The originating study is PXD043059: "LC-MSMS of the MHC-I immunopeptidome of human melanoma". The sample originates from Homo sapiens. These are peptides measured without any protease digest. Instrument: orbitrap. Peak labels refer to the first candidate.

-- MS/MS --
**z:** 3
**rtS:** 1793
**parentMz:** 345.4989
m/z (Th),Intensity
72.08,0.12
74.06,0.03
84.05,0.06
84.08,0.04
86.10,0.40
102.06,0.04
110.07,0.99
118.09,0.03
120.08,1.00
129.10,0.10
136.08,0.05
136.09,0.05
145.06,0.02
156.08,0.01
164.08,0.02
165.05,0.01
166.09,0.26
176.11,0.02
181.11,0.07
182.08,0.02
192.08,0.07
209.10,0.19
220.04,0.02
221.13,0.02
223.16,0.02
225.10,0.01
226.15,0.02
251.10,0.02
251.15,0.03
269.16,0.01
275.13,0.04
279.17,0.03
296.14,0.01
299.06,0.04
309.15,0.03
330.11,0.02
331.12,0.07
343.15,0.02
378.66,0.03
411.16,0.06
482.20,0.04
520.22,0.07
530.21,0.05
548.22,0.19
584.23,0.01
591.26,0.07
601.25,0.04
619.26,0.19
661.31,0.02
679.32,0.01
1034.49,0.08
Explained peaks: y1 at 166.09; y2 at 279.17; b2 at 209.10; b3 at 296.14; b5 at 482.20; b6 at 619.26; b7^2+ at 378.66; b6-H2O at 601.25; a2 at 181.11; a6 at 591.26; prec at 1034.49; int(SG) at 145.06; int(HL-CO) at 223.16; int(HS) at 225.10; int(HL) at 251.15; int(HH) at 275.13; int(HSGE) at 411.16; imm E-H2O at 84.05; imm L/I at 86.10; imm E at 102.06; imm H at 110.07; imm F at 120.08
Possible sequences:
  AHSGEHHLF - 0.99
Modified residues: none
Theoretical neutral mass: 1033.4730 Da
Mass error: +1.8 ppm
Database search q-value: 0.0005